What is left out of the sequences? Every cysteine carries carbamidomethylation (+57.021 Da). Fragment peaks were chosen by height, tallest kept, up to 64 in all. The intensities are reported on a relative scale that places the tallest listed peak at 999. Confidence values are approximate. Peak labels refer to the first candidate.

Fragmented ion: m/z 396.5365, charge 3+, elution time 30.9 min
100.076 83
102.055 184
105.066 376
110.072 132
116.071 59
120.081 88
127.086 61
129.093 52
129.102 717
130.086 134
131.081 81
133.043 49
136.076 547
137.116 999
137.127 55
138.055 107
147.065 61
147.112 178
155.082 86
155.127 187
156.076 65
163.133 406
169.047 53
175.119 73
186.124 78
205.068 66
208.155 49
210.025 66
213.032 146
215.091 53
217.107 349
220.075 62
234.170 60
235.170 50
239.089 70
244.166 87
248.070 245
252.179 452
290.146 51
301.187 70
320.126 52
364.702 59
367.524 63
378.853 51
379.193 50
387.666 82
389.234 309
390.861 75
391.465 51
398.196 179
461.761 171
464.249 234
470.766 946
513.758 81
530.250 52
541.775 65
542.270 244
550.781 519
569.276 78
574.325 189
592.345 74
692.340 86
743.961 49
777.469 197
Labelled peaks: {"147.112": "y1 +K", "244.166": "y2 +P", "301.187": "y3 +G", "464.249": "y4 +Y", "592.345": "y5 +K", "777.469": "y7 +GK", "389.234": "y7^2", "470.766": "y8^2 +Y", "550.781": "y9^2 +C", "367.524": "y9^3", "248.070": "b2 +SC", "129.102": "y1-H2O", "130.086": "y1-NH3", "542.270": "y9-NH3^2", "220.075": "a2", "390.861": "precursor-NH3^3", "133.043": "immonium C(cam)", "136.076": "immonium Y"}
Candidate: SCYGKKYGPK
Confidence: 99%
Could also be: none close
Formula: C53H82N14O15S; Calculated mass: 1186.5805 Da; Precursor mass error: +6.0 ppm; Matched intensity: 44%; Cleavages seen: 8 of 9; Measured neutral mass: 1186.588 Da; Residues the ladder does not order: G4-K5

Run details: Sample organism: Homo sapiens. The sample was digested using trypsin. The technique used to fragment the peptides was HCD.